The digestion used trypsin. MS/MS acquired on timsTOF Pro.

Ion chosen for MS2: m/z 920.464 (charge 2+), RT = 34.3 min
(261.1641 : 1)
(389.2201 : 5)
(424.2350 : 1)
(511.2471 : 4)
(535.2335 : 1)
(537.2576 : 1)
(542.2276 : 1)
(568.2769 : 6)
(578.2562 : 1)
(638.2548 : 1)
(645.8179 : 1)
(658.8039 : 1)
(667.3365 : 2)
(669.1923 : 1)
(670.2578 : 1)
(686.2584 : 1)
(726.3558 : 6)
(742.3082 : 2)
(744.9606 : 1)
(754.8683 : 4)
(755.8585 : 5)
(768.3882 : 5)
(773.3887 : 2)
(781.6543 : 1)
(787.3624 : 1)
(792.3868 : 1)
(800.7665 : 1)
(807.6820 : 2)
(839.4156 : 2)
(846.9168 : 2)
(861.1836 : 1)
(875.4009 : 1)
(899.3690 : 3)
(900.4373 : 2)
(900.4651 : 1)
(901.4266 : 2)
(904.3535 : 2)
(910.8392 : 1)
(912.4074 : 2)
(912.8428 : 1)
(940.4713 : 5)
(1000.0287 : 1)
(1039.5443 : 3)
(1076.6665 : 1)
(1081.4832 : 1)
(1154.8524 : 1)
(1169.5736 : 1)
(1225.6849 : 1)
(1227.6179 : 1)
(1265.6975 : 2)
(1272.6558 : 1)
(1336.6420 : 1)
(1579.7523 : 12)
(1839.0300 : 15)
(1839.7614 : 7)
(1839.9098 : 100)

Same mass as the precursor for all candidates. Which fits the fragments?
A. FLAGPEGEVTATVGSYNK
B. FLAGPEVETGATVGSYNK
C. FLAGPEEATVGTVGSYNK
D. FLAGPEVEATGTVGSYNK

Answer: A
A count of matched b and y ions gives 15 for A, 12 for B, 11 for C and 11 for D.

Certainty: 0.99
Fragment annotation:
511.2471  y4
568.2769  y5 +G
667.3365  y6 +V
768.3882  y7 +T
839.4156  y8 +A
940.4713  y9 +T
1039.5443  y10 +V
726.3558  y14^2
754.8683  y15^2 +G
846.9168  y17^2 +LA
261.1641  b2 +FL
389.2201  b4 +AG
900.4373  b9
1272.6558  b13
1579.7523  b16 +GSY
1336.6420  y13-18
1839.9098  precursor